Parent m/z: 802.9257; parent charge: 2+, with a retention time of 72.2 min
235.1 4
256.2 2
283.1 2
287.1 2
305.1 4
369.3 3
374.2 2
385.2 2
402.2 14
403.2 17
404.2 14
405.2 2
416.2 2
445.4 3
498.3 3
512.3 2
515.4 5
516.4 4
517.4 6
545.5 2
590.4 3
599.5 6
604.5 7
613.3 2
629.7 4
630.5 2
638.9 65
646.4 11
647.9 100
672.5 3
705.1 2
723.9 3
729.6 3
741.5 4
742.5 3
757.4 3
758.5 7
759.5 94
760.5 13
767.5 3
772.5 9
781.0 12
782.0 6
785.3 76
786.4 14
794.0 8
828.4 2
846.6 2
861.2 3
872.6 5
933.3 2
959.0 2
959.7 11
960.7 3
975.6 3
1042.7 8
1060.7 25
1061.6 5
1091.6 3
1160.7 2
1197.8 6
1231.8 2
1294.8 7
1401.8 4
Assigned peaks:
374.2 → y4
445.4 → y5 +A
672.5 → y7 +NL
759.5 → y8 +S
872.6 → y9 +I
959.7 → y10 +S
1060.7 → y11 +T
1197.8 → y12 +H
599.5 → y12(2+)
1294.8 → y13 +P
647.9 → y13(2+)
729.6 → y14(2+) +Y
545.5 → b4
646.4 → b5 +T
846.6 → b7 +SI
1160.7 → b10 +SNL
1231.8 → b11 +A
1401.8 → b13 +GI
741.5 → y8-18
1042.7 → y11-18
638.9 → y13-18(2+)
828.4 → b7-18
283.1 → a2
517.4 → a4
794.0 → parent-18(2+)
760.5 → y8 M+1
960.7 → y10 M+1
1061.6 → y11 M+1
Rank 1: FYPHTSISNLAGIGK
Certainty: 99%
Next best: none in contention
PTMs: none
Chemical formula: C74H113N19O21
Cleavages seen: 11 of 14
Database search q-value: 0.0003
Protein: Surfactin synthase subunit 1 (srfAA, P27206)
Location: 21-35
Taxon: Bacillus subtilis
Neutral mass: 1603.837 Da
Residues whose order the peaks leave open: N9-L10, G12-I13, G14-K15

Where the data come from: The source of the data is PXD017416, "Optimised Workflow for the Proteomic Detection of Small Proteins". This sample is of Bacillus subtilis subsp. subtilis str. 168 origin. Sample details: strain: 168 trp+; material: cells; extract: Lys-C digest; method: LTQ Orbitrap Elite, CID. Precursors were fragmented using CID. The fragment scans are low resolution (about ±0.5 m/z).